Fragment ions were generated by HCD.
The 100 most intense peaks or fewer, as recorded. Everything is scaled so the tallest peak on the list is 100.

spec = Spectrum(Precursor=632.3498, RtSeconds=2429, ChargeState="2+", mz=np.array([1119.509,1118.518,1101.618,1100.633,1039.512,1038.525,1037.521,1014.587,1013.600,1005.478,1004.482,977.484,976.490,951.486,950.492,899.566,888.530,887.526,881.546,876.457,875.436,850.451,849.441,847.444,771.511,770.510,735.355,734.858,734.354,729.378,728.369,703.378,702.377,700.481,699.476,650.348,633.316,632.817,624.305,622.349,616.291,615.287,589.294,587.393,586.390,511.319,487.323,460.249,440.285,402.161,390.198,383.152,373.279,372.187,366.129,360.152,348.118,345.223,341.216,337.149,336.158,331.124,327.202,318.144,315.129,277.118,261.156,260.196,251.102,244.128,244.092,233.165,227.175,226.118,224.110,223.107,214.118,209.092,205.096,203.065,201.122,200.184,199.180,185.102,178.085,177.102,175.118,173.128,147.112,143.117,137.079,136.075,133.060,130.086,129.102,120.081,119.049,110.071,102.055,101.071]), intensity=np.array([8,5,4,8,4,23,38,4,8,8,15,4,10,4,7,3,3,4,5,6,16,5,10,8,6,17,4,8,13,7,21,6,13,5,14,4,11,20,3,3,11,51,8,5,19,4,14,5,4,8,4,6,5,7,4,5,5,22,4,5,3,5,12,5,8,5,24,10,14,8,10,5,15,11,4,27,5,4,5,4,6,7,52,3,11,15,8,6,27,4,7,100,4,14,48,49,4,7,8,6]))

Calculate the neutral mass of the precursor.
1262.685 Da, found by subtracting 1.00728 from the m/z and multiplying the difference by 2.

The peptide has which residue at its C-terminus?
Lysine (K).

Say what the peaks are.
y1	147.112
y2	260.196
y3	373.279
y4	487.323
y5	586.390
y6	699.476
y7	770.510
y9	1013.600
y10	1100.633
b2	251.102
b3	366.129
y1-H2O	129.102
y1-NH3	130.086
y8-NH3	881.546
b3-H2O	348.118
a2	223.107
DQA internal	315.129
IVN internal	327.202
SDQ internal	331.124
NLL internal	341.216
SDQA internal	402.161
IVNL internal	440.285
immonium Q	101.071
immonium Y	136.075
immonium Y+i	137.079
a2+i	224.110
y5+i	587.393
y6+i	700.481
y7+i	771.511

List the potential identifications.
YSDQAIVNLLK
Reliability: 0.99

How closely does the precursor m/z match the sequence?
Taking 632.3508 as the calculated m/z, the error equals -1.6 ppm.

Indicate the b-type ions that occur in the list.
b2 and b3.

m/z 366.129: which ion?
The identity of the m/z 366.129 peak is b3: the first 3 residues (YSD), charge 1+.